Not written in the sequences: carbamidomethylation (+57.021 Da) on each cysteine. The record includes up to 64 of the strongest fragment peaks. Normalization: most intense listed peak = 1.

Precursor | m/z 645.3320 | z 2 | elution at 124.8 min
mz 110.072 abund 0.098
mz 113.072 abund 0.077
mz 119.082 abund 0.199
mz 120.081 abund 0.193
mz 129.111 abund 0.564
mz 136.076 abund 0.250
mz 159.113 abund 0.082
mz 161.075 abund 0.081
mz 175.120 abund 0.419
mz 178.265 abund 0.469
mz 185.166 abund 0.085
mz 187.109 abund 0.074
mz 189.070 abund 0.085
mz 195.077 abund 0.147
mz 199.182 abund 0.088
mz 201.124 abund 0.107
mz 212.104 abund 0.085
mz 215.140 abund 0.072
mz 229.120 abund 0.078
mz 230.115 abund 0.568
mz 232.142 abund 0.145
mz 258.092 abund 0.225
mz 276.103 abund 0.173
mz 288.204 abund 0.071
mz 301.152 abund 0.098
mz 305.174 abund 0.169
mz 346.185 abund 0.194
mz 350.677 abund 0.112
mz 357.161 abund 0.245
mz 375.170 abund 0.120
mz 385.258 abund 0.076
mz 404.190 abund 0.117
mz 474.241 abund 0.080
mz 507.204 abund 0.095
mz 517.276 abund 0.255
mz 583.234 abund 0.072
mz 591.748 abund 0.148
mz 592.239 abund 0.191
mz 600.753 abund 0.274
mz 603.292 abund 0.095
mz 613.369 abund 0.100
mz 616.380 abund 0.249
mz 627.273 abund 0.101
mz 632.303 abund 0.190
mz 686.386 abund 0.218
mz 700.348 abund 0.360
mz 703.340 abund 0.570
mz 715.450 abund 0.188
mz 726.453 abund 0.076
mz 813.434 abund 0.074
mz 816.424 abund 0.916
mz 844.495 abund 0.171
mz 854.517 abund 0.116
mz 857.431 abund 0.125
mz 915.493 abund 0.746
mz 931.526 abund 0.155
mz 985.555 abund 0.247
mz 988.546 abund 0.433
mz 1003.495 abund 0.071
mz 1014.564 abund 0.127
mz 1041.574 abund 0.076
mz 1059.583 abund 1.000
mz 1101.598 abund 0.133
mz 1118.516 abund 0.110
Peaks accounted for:
816.424  y8
915.493  y9
703.340  y7
175.120  y1
517.276  y5
357.161  b4-H2O
258.092  b3-H2O
632.303  y6
276.103  b3
1101.598  y11
1014.564  y10
375.170  b4
404.190  y4
189.070  b2
161.075  a2
474.241  b5
Interpretation: GMSVVIADLGGDR [very high]
Formula: C53H92N16O19S; Precursor error: +3.8 ppm; Matched intensity: 34%; Bond coverage: 9 of 12; Protein's organism: Rhizobium etli; Residues whose order the peaks leave open: G1-M2, G10-D12

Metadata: The sample is from Rhizobium etli CFN 42. Sample details: strain: CFN42; material: bacteroids from root nodules; setting: symbiosis with Phaseolus vulgaris; time: 18 days post-inoculation. The digesting enzyme was trypsin. The peptide ions were fragmented by HCD; the mass spectrometer was LTQ.